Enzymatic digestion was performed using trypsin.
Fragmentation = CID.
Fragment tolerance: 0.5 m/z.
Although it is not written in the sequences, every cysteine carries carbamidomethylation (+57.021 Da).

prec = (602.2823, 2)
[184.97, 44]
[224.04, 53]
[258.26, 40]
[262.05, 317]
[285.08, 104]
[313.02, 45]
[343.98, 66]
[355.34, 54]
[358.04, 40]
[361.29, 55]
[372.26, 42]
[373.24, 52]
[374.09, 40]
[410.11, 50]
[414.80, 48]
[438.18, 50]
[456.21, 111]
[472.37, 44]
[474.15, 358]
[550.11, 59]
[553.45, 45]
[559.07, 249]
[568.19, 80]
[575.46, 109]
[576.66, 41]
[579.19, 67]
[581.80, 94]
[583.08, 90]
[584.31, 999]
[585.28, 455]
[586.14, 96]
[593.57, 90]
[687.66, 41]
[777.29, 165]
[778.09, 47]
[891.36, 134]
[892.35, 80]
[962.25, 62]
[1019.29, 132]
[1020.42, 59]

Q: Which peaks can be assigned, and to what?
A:
b2	184.97
b3-H2O	224.04
a4	285.08
b5-NH3	410.11
y6-NH3 or y12++	559.07
y8	777.29
y9	891.36
y9 iso1	892.35
y10	962.25
y11	1019.29
y11 iso1	1020.42

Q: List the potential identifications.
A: SPGANSNSASSPK
P(correct): 99%

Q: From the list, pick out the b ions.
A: b2.

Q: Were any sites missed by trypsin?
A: No.